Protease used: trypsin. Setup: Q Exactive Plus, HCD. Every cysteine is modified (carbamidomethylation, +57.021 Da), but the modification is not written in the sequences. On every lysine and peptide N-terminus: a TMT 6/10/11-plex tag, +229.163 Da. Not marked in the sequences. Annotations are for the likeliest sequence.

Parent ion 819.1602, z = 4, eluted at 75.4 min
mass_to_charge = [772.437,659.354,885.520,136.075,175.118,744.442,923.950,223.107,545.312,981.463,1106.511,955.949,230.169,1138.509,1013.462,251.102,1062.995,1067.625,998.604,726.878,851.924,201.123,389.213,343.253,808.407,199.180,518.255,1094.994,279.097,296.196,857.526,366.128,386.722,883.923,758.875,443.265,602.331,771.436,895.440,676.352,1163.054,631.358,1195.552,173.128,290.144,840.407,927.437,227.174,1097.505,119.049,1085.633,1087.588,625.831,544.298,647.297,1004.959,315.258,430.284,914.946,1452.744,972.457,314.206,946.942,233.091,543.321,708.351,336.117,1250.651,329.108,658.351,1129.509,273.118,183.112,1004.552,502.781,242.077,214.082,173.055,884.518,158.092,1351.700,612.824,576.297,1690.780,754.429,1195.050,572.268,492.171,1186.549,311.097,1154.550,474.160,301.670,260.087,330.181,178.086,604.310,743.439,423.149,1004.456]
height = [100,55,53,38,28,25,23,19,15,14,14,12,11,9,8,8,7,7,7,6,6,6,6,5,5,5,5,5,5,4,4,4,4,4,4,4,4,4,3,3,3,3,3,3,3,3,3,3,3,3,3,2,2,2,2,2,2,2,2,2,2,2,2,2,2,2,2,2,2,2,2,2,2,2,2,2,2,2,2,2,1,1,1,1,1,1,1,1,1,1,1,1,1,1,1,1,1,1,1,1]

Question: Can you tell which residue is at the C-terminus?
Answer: Arginine (R).

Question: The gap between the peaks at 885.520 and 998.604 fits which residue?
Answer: Measured gap 113.084 versus residue mass 113.084: a match to leucine or isoleucine (L/I).

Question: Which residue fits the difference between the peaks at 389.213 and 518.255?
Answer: The residue matching the gap of 129.042 is glutamate (E), residue mass 129.043.

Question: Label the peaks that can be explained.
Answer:
* 136.075 = immonium Y
* 158.092 = y1-NH3
* 173.055 = internal DG
* 173.128 = internal LS-CO
* 175.118 = y1
* 183.112 = internal LS-H2O
* 199.180 = internal LL-CO
* 201.123 = internal LS
* 223.107 = internal SY-CO
* 227.174 = internal LL
* 230.169 = intact tag
* 233.091 = internal SY-H2O
* 242.077 = internal SDG-H2O
* 251.102 = internal SY
* 260.087 = internal SDG
* 273.118 = y2-NH3
* 279.097 = internal YD
* 290.144 = y2
* 296.196 = internal LLS-H2O
* 314.206 = internal LLS
* 315.258 = a1
* 336.117 = internal YDG
* 343.253 = b1
* 366.128 = internal SYD
* 389.213 = y3
* 423.149 = internal SYDG
* 430.284 = b2
* 502.781 = y6(2+)
* 518.255 = y4
* 544.298 = y7-CH4SO(2+)
* 545.312 = b3
* 576.297 = y7(2+)
* 602.331 = b4
* 631.358 = a5
* 647.297 = y5
* 659.354 = b5
* 676.352 = y9-CH4SO(2+)
* 708.351 = y9(2+)
* 726.878 = y10-CH4SO(2+)
* 744.442 = a6
* 754.429 = b6-H2O
* 758.875 = y10(2+)
* 772.437 = b6
* 808.407 = y11-CH4SO(2+)
* 840.407 = y11(2+)
* 851.924 = y12-CH4SO(2+)
* 857.526 = a7
* 883.923 = y12(2+)
* 885.520 = b7
* 895.440 = y13-CH4SO(2+)
* 923.950 = y14-CH4SO(2+)
* 927.437 = y13(2+)
* 946.942 = y14-H2O(2+)
* 955.949 = y14(2+)
* 981.463 = y15-CH4SO(2+)
* 998.604 = b8
* 1004.456 = y15-H2O(2+)
* 1004.552 = y6
* 1004.959 = y15-NH3(2+)
* 1013.462 = y15(2+)
* 1062.995 = y16-CH4SO(2+)
* 1067.625 = b9-H2O
* 1085.633 = b9
* 1087.588 = y7-CH4SO
* 1094.994 = y16(2+)
* 1106.511 = y17-CH4SO(2+)
* 1129.509 = y17-H2O(2+)
* 1138.509 = y17(2+)
* 1163.054 = y18-CH4SO(2+)
* 1186.549 = y18-NH3(2+)
* 1195.050 = y18(2+)
* 1195.552 = y18(2+) M+1
* 1250.651 = y8-CH4SO
* 1351.700 = y9-CH4SO
* 1452.744 = y10-CH4SO

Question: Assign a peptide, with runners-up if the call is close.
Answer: LSDGGLLLSYDGSSYTTYM(ox)KEEVDR
Certainty: 99%

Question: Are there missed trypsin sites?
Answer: Missed sites: 1, after K20.

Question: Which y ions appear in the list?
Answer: y1, y2, y3, y4, y5, y6, y7, y9, y10, y11, y12, y13, y14, y15, y16, y17 and y18.

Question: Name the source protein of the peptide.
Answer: Acetyl-CoA carboxylase 1 (Acaca, Q5SWU9), residues 708 to 732.